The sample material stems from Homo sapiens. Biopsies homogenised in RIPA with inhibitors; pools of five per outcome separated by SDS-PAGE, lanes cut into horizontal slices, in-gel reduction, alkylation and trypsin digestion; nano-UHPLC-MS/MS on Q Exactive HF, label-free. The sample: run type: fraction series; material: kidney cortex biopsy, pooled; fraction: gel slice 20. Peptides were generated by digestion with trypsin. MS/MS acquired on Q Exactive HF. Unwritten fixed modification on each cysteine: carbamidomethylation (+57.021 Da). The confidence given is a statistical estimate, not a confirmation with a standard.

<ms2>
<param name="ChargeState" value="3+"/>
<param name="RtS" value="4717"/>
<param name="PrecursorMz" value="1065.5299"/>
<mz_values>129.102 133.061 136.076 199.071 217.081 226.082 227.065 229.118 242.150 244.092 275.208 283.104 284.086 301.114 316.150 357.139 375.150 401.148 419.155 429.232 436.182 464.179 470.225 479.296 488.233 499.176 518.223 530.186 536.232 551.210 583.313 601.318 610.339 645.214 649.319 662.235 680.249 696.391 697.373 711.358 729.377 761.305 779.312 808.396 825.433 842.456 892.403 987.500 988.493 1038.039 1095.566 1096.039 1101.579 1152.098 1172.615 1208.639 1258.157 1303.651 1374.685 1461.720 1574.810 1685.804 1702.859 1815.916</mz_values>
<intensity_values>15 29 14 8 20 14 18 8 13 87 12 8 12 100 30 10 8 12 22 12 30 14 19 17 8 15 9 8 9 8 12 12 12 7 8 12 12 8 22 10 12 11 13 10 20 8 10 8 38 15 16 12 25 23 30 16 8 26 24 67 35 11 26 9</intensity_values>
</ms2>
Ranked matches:
#1 DQGYSEVILDTGTIQLSAMALYQSMGFKK: very high, 99%
Elemental formula: C141H224N34O46S2
Calculated mass: 3193.5675 Da
Precursor error: +0.1 ppm
Bonds covered: 23 of 28
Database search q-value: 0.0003
Organism: Homo sapiens
Observed mass: 3193.568 Da
Order taken from the database: D1-Q2, G12-I14, G26-F27
Annotation: 301.114: b_3 | 244.092: b_2 | 1461.720: y_13 | 988.493: y_8 | 1574.810: y_14 | 316.150: int(SEV) | 436.182: a_4 | 1172.615: y_10 | 1303.651: y_11 | 1702.859: y_15 | 1101.579: y_9 | 1374.685: y_12 | 1152.098: y_21++ | 697.373: y_6 | 217.081: int(SE) | 825.433: y_7 | 227.065: b_2-NH3 | 479.296: y_4 | 1208.639: y_22++ | 1095.566: y_20++ | 1038.039: y_19++ | 129.102: y_1-H2O | 136.076: imm Y | 226.082: b_2-H2O | 464.179: b_4 | 242.150: int(IQ) | 779.312: b_7 | 429.232: int(SEVI) | 610.339: y_5 | 680.249: b_6 | 284.086: b_3-NH3 | 662.235: b_6-H2O | 275.208: y_2 | 761.305: b_7-H2O | 808.396: y_7-NH3 | 892.403: b_8 | 1258.157: y_23++ | 987.500: y_18++ | 375.150: int(DTGT) | 283.104: b_3-H2O | 199.071: int(SE-H2O) | 551.210: b_5 | 229.118: int(EV)